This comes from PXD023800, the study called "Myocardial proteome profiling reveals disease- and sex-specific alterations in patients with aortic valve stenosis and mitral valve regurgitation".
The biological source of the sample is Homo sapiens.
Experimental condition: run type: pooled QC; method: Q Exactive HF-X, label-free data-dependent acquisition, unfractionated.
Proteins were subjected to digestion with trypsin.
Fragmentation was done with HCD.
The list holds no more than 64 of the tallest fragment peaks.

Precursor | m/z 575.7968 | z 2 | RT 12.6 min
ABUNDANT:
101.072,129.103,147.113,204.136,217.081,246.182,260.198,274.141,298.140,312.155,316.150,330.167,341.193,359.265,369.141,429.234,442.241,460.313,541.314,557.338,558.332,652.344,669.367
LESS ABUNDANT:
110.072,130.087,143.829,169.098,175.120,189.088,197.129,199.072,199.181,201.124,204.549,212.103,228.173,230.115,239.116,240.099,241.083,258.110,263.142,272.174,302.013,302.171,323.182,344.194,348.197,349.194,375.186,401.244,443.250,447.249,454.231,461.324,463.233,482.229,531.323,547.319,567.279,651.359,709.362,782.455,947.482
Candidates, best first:
* (-17.03)-QEQIQVTHGK, almost certain
Elemental formula: C49H79N15O17; Share of listed intensity explained: 38%; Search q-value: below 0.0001; From protein: Titin (TTN, Q8WZ42); Order taken from the database: Q1-E2
Assignments:
- y1+ +K, 147.113
- y2+ +G, 204.136
- y3+ +H, 341.193
- y4+ +T, 442.241
- y5+ +V, 541.314
- y6+ +Q, 669.367
- y7+ +I, 782.455
- b2+ +(-17.03)-QE, 241.083
- b3+ +Q, 369.141
- b4+ +I, 482.229
- b6+ +QV, 709.362
- y1-H2O+, 129.103
- y1-NH3+, 130.087
- y3-H2O+, 323.182
- y6-H2O+, 651.359
- y6-NH3+, 652.344
- y8-NH3++, 447.249
- a4+, 454.231
- prec-NH3++, 567.279
- imm. Q, 101.072
- imm. H, 110.072